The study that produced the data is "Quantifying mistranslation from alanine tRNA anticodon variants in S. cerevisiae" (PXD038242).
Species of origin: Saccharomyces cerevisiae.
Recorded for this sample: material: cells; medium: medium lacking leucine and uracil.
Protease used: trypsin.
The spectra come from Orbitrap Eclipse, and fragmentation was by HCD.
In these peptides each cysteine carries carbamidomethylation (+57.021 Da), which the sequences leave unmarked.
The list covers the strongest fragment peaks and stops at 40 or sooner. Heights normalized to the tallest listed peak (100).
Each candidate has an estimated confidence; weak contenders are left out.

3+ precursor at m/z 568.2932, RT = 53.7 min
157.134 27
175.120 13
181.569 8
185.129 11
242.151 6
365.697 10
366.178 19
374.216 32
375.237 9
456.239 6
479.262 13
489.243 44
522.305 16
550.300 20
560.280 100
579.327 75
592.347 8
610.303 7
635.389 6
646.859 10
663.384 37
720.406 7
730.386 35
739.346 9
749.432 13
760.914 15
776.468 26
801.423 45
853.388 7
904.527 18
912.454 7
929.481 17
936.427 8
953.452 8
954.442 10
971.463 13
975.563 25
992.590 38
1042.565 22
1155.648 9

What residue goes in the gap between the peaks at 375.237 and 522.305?
The gap comes to 147.068. The residue that fits is phenylalanine (F), residue mass 147.068.

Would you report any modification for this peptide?
Yes; acetylation on K9.

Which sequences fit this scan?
{"LMDHLENTK(+42.01)GFSLR": "99%"}

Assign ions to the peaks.
175.120 [y1+] | 366.178 [internal-DHL] | 375.237 [y3+] | 522.305 [y4+] | 579.327 [y5+] | 610.303 [b5+] | 739.346 [b6+] | 749.432 [y6+] | 853.388 [b7+] | 936.427 [b8-H2O+] | 954.442 [b8+]

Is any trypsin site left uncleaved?
The peptide contains none.

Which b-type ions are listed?
b5, b6, b7 and b8.

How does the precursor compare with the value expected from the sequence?
The m/z should be 568.2909 in theory, so the error is +4.1 ppm.